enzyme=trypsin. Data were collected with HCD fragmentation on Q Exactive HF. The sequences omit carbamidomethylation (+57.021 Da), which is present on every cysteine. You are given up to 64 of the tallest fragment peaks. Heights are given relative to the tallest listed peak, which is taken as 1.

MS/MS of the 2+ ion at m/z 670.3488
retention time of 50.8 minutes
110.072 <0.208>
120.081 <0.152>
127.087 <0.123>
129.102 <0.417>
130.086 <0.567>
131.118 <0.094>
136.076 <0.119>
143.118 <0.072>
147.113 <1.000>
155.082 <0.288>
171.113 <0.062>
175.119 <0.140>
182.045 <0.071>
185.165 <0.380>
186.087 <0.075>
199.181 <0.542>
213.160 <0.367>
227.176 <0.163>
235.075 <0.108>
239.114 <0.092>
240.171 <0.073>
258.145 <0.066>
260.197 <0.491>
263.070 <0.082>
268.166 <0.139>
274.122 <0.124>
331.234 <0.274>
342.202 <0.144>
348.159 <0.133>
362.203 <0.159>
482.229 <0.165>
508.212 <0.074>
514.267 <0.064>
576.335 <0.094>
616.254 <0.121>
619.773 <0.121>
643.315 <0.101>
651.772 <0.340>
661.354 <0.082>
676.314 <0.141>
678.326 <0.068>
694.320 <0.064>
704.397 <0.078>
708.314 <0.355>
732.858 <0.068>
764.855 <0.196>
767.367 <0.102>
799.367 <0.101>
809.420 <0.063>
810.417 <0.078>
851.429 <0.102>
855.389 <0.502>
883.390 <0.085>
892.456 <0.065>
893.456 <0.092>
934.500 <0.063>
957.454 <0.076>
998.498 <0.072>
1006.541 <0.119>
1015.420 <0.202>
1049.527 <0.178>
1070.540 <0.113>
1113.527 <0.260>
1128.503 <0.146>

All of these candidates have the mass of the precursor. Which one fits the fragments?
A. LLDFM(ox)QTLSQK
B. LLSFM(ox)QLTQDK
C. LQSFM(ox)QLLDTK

A, i.e. LLDFM(ox)QTLSQK. The b and y ions that match come to 9 for A, 3 for B and 1 for C.

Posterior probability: 99%
Assignments: immonium F at 120.081 | y1-H2O at 129.102 | y1-NH3 at 130.086 | y1 at 147.113 | a2 at 199.181 | b2 at 227.176 | y2-NH3 at 258.145 | b3 at 342.202 | y3 at 362.203 | y5 at 576.335 | y6 at 704.397 | y7 at 851.429 | y8-CH4SO at 934.500 | y8 at 998.498 | y9-CH4SO at 1049.527 | y9 at 1113.527
Probable co-eluting peptide: LVICPDEGFYK, charge 2, m/z 670.83; its peaks: b2 at 213.160 | y4 at 514.267 | y7 at 855.389 | y8 at 1015.420 | y9 at 1128.503